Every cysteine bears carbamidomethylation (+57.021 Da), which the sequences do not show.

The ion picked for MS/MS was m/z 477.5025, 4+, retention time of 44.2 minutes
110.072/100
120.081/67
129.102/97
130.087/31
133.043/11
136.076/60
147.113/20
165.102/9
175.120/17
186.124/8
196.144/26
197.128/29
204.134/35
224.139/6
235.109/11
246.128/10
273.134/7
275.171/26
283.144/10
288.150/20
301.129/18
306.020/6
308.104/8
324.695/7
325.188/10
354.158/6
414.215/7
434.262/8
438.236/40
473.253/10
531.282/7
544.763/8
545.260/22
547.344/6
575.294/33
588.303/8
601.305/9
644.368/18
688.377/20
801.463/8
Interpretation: QLKDKADFCIIHYAGK, probability 90%
Chemical formula: C86H135N23O24S
Calculated mass: 1905.9771 Da
Mass error: +2.0 ppm
Matched intensity: 78%
Order taken from the database: Q1-C9
Peak labels:
110.072/100 imm(H)
120.081/67 imm(F)
129.102/97 y1-H2O+
130.087/31 y1-NH3+
133.043/11 imm(C(cam))
136.076/60 imm(Y)
147.113/20 y1+
165.102/9 n/a
175.120/17 n/a
186.124/8 y2-H2O+
196.144/26 n/a
197.128/29 n/a
204.134/35 y2+
224.139/6 b2-H2O+
235.109/11 YA internal
246.128/10 n/a
273.134/7 HY-CO internal
275.171/26 y3+
283.144/10 n/a
288.150/20 y5++
301.129/18 HY internal
306.020/6 n/a
308.104/8 FC internal
324.695/7 n/a
325.188/10 n/a
354.158/6 n/a
414.215/7 IHY internal
434.262/8 n/a
438.236/40 y4+
473.253/10 n/a
531.282/7 n/a
544.763/8 b9-H2O++
545.260/22 b9-NH3++
547.344/6 n/a
575.294/33 y5+
588.303/8 n/a
601.305/9 b10-H2O++
644.368/18 n/a
688.377/20 y6+
801.463/8 y7+

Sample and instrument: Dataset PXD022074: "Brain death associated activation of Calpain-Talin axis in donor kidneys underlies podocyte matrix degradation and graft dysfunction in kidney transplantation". The material is from Homo sapiens. Digest: trypsin. Source instrument: Q Exactive HF.